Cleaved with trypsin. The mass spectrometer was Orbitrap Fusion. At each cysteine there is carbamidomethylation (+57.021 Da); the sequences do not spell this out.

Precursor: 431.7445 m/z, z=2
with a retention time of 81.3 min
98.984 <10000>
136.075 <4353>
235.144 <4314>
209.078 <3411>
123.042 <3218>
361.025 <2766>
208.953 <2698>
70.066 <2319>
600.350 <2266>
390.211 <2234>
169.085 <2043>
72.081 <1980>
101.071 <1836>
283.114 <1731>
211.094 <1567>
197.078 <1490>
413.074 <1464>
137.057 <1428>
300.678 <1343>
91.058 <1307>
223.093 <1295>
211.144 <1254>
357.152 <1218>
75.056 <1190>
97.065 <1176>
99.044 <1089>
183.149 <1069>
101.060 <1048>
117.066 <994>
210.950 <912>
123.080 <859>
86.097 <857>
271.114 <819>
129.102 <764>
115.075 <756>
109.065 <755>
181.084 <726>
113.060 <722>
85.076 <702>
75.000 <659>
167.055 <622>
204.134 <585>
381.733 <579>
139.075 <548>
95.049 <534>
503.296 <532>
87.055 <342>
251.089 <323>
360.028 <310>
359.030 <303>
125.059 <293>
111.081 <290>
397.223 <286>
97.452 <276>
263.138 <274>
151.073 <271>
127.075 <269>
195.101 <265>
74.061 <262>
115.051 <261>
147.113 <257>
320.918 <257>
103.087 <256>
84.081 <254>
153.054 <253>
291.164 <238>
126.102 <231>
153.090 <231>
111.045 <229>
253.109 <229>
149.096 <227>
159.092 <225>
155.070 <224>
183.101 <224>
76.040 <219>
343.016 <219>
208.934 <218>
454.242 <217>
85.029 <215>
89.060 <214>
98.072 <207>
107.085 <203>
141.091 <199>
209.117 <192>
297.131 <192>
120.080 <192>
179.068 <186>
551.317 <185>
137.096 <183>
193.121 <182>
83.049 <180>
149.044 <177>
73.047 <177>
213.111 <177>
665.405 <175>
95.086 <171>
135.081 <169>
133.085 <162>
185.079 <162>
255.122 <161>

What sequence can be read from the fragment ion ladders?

The precursor, m/z 431.7445 with charge state 2+, has neutral mass 861.474 Da.

Beginning at water plus a proton (19.018), read the y ions from the C-terminus:
y1 147.113: +128.095 = K
y2 204.134: +57.021 = G
y3 390.211: +186.077 = W
y4 503.296: +113.085 = L/I
y5 600.350: +97.054 = P
From: last y ion; to: whole peptide (MH+); difference: 262.13 = tentatively V + Y, order unknown

Combined: [262.13 Da]PLWGK. These steps give only the mass of each gap. Read L as L or I.

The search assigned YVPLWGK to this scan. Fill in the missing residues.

The gap of 262.13 is YV, calculated 262.132.
Its calculated mass is 861.475 Da, and the precursor gives 861.474.

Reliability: firm
Fragment matches:
  70.066 imm(P)
  72.081 imm(V)
  84.081 imm(K-NH3)
  86.097 imm(L/I)
  129.102 y1-H2O
  136.075 imm(Y)
  147.113 y1
  159.092 imm(W)
  204.134 y2
  235.144 a2
  263.138 b2
  300.678 y5 2+
  390.211 y3
  397.223 PLW internal
  454.242 PLWG internal
  503.296 y4
  600.350 y5